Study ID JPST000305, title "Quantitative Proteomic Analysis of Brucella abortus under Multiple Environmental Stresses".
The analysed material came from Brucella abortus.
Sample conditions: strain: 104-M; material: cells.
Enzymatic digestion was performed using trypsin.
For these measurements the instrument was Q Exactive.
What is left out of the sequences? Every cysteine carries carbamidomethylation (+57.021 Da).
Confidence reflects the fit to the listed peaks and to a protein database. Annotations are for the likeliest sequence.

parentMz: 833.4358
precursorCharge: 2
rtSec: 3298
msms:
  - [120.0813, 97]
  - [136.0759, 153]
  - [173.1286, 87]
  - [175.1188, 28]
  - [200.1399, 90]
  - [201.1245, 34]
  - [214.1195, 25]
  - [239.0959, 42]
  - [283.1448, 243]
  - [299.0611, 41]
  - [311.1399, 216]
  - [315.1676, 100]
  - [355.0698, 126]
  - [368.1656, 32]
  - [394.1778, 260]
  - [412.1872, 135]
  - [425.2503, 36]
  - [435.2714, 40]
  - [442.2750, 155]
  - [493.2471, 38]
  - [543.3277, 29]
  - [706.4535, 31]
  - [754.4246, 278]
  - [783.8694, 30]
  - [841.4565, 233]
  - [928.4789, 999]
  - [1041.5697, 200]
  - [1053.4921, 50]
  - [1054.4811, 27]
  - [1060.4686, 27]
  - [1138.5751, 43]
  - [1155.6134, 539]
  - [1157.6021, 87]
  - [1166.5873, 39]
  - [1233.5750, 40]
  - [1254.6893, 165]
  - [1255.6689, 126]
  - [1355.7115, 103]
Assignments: [(175.1188, "y1"), (442.2750, "y4"), (543.3277, "y5"), (754.4246, "y7"), (841.4565, "y8"), (928.4789, "y9"), (1041.5697, "y10"), (1155.6134, "y11"), (1254.6893, "y12"), (1355.7115, "y13"), (311.1399, "b2"), (412.1872, "b3"), (425.2503, "y4-NH3"), (1138.5751, "y11-NH3"), (394.1778, "b3-H2O"), (493.2471, "b4-H2O"), (283.1448, "a2"), (173.1286, "internal TV-CO"), (201.1245, "internal TV"), (214.1195, "internal VN"), (315.1676, "internal TVN"), (120.0813, "Imm-F"), (136.0759, "Imm-Y")]
Top candidate: YFTVNISSPNTPGLR (very high)
PTMs: none | Monoisotopic mass: 1664.8522 Da | Mass error: +2.9 ppm | Matched intensity: 84% | From protein: Dihydroorotate dehydrogenase (quinone) (pyrD, Q57F47) | Protein's organism: Brucella abortus | Measured neutral mass: 1664.857 Da | Order taken from the database: Y1-F2, P9-N10, P12-L14